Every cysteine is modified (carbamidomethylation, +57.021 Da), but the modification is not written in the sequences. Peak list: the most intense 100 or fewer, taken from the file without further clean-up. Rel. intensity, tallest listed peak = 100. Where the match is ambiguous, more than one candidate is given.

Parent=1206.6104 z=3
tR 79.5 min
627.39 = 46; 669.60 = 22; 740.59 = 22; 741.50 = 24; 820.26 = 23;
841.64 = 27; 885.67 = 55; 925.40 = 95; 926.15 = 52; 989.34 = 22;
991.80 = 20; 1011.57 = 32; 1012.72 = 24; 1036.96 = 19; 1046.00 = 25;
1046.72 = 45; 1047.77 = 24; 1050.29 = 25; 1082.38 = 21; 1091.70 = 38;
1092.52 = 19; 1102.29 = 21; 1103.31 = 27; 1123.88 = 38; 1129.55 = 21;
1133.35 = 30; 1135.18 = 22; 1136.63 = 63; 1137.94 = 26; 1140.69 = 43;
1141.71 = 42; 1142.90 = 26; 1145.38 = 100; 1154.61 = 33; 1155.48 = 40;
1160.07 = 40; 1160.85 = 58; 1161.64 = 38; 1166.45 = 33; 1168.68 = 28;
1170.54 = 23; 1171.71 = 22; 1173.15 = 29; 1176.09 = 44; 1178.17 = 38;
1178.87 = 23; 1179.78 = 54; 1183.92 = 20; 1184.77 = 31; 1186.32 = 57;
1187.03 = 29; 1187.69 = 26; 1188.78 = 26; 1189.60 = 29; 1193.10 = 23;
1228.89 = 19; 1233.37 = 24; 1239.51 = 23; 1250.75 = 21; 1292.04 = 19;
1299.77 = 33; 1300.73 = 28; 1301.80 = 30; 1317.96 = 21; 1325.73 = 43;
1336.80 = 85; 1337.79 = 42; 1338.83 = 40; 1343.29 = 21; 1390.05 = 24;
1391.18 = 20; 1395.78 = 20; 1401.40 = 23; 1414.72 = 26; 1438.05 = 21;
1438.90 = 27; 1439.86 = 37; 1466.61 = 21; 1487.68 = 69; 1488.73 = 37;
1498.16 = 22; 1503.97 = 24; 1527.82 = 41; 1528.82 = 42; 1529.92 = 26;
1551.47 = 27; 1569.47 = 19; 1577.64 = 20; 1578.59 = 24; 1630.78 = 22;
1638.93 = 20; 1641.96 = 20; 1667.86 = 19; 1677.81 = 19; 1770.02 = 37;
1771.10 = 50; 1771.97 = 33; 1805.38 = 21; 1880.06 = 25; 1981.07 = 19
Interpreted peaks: 627.39 -> y5, 740.59 -> y6, 841.64 -> y7, 925.40 -> y18 2+, 989.34 -> y19 2+, 1011.57 -> y9, 1012.72 -> y9 isotope, 1046.00 -> y20 2+, 1129.55 -> b10, 1140.69 -> y10, 1160.07 -> y22 2+, 1168.68 -> b11-H2O, 1299.77 -> b12, 1300.73 -> b12 isotope, 1336.80 -> y12, 1337.79 -> y12 isotope, 1414.72 -> b13, 1439.86 -> b28 2+, 1527.82 -> b14, 1528.82 -> b14 isotope, 1638.93 -> y16, 1641.96 -> b15, 1770.02 -> b16, 1771.10 -> b16 isotope
Candidate peptides: {"APVPIDDNFCGLDINQPLGGSTPVEGLTLYTTSR": "probable"}
Calculated mass: 3616.7719 Da | Mass error: +10.3 ppm | Taxon: Mus musculus | Precursor neutral mass: 3616.809 Da | Residues the ladder does not order: A1-C10, G11-L12, P17-L18, G19-T22, P23-V24, G26-L27, Y30-R34

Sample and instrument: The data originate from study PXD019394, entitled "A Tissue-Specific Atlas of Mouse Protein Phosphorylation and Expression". Derived from Mus musculus. Conditions of this sample: run type: fraction series; material: brain; extract: whole proteome, in-gel tryptic digest; fraction: 3. Proteins were subjected to digestion with trypsin. Mass spectrometer LTQ Orbitrap, fragmentation CID. Fragment tolerance: 0.5 m/z.